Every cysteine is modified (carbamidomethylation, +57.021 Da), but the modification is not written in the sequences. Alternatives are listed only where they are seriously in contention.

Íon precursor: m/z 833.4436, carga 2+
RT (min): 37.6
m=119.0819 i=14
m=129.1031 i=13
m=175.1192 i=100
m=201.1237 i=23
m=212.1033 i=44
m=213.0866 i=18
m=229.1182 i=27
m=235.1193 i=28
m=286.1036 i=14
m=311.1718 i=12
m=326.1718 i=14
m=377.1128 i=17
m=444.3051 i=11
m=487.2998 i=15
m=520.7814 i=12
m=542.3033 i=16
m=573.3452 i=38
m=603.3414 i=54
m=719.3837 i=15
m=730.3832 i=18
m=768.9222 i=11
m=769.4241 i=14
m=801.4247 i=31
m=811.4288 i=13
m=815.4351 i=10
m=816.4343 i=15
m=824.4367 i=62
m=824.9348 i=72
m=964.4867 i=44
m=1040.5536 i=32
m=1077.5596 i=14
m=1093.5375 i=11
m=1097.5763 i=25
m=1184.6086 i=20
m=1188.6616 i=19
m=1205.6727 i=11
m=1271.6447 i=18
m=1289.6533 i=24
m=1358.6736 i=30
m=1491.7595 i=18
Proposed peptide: EVMTPHLVADEIRR
Probability correct: 90%
Also possible: nothing close
Formula: C71H120N22O22S
Error: +3.5 ppm
Organism: Streptomyces peucetius
Order not fixed by the main ion series: M3-T4, P5-D10, I12-R13
Interpreted peaks:
y1 175.1192
a2 201.1237
b2 229.1182
int. PH 235.1193
y3 444.3051
y4 573.3452
y10(2+) 603.3414
y12(2+) 719.3837
y13(2+) 768.9222
y13(2+) 13C 769.4241
parent-18(2+) 824.4367
parent-17(2+) 824.9348
b10 1093.5375
y10-17 1188.6616
y10 1205.6727
b13 1491.7595

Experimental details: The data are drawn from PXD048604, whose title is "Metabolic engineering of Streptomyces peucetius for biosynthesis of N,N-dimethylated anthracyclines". The biological source of the sample is Streptomyces peucetius subsp. caesius. The proteins had been digested by trypsin. Instrument: Q Exactive HF, HCD.